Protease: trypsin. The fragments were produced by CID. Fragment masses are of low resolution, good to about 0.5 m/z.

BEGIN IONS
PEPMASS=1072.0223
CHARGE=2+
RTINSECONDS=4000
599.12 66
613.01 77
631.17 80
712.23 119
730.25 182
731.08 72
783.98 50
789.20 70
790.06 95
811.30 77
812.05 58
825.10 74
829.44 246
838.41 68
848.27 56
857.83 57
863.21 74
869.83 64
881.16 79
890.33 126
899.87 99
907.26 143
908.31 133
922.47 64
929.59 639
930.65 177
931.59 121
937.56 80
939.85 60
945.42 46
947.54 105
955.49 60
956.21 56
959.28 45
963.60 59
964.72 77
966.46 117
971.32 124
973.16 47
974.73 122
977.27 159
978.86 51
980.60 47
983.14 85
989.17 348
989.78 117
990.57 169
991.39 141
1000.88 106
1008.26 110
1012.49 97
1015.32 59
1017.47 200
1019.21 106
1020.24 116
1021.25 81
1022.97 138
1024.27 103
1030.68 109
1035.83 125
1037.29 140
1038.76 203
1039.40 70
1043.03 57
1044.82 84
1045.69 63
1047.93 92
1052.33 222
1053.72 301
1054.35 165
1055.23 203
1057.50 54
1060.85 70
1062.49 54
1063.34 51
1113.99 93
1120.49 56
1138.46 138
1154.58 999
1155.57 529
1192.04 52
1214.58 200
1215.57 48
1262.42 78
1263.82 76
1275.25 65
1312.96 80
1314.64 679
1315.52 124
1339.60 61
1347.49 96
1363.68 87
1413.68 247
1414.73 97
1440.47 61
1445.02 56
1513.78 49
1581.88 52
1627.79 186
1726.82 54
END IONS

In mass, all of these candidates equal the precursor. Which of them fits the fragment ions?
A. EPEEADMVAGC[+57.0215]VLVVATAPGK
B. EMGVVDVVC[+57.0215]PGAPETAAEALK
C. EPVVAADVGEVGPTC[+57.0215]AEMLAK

The answer is EMGVVDVVC[+57.0215]PGAPETAAEALK, option B. Looking at matched b and y ions, we get 2 for A, 14 for B and 5 for C.

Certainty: near certain
Fragment annotation:
- 1154.58: y12
- 1314.64: y13
- 929.59: y9
- 1155.57: y12 13C
- 1413.68: y14
- 829.44: b8
- 1214.58: b12
- 1627.79: y16
- 730.25: b7
- 930.65: y9 13C
- 1315.52: y13 13C
- 712.23: b7-H2O
- 1414.73: y14 13C
- 631.17: b6
- 811.30: b8-H2O
- 731.08: b7 13C
- 1726.82: y17
- 1057.50: y11
- 1215.57: b12 13C